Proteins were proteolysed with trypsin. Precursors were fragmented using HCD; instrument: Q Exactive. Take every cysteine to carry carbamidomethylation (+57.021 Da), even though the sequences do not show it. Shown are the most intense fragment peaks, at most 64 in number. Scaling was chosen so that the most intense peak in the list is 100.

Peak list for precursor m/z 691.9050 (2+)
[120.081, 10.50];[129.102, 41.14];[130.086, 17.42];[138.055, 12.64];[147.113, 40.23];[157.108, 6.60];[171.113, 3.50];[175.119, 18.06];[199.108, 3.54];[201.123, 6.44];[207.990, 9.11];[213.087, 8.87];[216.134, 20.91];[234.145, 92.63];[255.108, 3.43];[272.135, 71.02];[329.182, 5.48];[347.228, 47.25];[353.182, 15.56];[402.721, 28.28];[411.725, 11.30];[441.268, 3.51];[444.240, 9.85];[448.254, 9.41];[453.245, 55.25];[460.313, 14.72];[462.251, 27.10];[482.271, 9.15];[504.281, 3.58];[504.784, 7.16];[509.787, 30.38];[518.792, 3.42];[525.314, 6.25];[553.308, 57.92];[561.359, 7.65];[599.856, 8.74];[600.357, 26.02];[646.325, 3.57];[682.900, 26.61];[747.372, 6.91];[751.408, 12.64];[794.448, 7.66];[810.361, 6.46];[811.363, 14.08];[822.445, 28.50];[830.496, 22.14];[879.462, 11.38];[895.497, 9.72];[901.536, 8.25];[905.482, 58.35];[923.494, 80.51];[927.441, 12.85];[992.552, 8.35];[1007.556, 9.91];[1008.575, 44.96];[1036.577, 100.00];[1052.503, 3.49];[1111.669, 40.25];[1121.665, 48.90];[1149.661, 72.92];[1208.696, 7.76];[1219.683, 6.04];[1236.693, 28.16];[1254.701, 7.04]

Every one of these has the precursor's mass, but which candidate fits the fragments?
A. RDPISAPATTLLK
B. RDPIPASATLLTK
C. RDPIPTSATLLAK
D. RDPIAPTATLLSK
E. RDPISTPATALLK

Which one? D, RDPIAPTATLLSK.

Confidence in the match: 0.99
Labelled peaks: b(10) = 1036.577, y(2) = 234.145, b(9) = 923.494, b(11) = 1149.661, b(2) = 272.135, b(9)-H2O = 905.482, b(5) = 553.308, b(9)-H2O++ = 453.245, a(11) = 1121.665, y(3) = 347.228, a(10) = 1008.575, y(1)-H2O = 129.102, y(11) = 1111.669, y(1) = 147.113, b(10)-H2O++ = 509.787, b(8) = 822.445, b(8)-H2O++ = 402.721, b(12) = 1236.693, b(9)++ = 462.251, parent-H2O++ = 682.900, y(8) = 830.496, y(2)-H2O = 216.134, y(1)-NH3 = 130.086, y(4) = 460.313, b(7) = 751.408, b(8)++ = 411.725, a(9) = 895.497, b(4) = 482.271, DP internal = 213.087, y(9) = 901.536, y(12)-H2O = 1208.696, a(8) = 794.448, y(5) = 561.359, LS internal = 201.123, a(5) = 525.314, PT internal = 199.108, PT-CO internal = 171.113, b(2)-NH3 = 255.108, b(10)++ = 518.792